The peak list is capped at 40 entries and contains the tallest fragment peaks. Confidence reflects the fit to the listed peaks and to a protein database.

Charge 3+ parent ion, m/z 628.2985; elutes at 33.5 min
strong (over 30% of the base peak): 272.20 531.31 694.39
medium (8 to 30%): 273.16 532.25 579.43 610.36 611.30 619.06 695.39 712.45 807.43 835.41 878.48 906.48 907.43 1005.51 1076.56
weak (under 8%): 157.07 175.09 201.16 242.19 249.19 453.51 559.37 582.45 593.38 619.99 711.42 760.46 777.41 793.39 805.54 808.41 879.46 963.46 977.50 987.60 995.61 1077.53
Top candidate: LDYGQEEAVALYGSDPR (prob. 99%)
Molecular formula: C82H123N21O30
Monoisotopic mass: 1881.8745 Da
Precursor mass error: -0.4 ppm
Cleavages seen: 8 of 16
Precursor neutral mass: 1881.874 Da
Stretches of unproven order: L1-E7, G13-D15
Peak assignments: 272.20: y2, 694.39: y6, 531.31: y5, 906.48: b8, 878.48: y8, 695.39: y6 13C, 807.43: y7, 1076.56: b10, 1005.51: b9, 907.43: b8 13C, 532.25: y5 13C, 835.41: b7, 808.41: y7 13C, 559.37: b5-H2O, 175.09: y1, 201.16: a2, 879.46: y8 13C, 1077.53: b10 13C, 977.50: y9, 157.07: y1-H2O

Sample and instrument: The sample: organism: enrichment culture (Acetobacterium wieringae and Comamonas sp.); material: cells; medium: H2/bicarbonate minimal medium; treatment: no isoprene; time: 10 days. The proteins underwent trypsin digestion. Spectra were recorded on Orbitrap Fusion Lumos using HCD fragmentation. Fragment tolerance: 0.5 m/z.